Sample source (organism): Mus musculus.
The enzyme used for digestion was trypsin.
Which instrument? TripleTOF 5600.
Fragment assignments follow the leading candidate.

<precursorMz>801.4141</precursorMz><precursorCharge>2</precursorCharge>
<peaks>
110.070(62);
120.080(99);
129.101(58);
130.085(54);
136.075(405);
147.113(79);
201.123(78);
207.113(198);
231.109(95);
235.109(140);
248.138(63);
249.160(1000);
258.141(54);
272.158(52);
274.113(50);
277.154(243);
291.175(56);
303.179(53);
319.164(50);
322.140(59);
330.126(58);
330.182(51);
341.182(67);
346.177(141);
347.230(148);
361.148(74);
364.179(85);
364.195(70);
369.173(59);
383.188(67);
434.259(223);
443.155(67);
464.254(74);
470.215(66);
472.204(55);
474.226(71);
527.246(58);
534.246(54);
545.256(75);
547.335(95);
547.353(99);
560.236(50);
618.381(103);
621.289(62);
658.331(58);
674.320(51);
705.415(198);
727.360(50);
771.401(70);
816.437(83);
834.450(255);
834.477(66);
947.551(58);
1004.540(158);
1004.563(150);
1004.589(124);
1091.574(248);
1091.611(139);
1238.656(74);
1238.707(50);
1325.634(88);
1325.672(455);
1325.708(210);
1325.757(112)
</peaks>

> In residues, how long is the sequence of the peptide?
Length: 15 residues.

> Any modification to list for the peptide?
No, there is none to report.

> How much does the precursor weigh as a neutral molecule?
1600.814 Da. Working: subtract the proton mass 1.00728 from the m/z, then multiply by 2.

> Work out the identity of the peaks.
120.080 imm F, 129.101 y1-H2O, 130.085 y1-NH3, 136.075 imm Y, 147.113 y1, 201.123 internal-IS, 207.113 internal-SF-CO, 235.109 internal-SF, 249.160 a2, 277.154 b2, 322.140 internal-SFS, 346.177 b3-H2O, 347.230 y3, 434.259 y4, 547.353 y5, 618.381 y6, 705.415 y7, 816.437 y8-H2O, 834.450 y8, 947.551 y9, 1004.563 y10, 1091.611 y11, 1238.656 y12, 1325.708 y13

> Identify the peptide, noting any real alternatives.
YISFSGIESALSSLK
Est. probability: 0.90
Close rivals: none

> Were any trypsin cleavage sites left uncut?
No.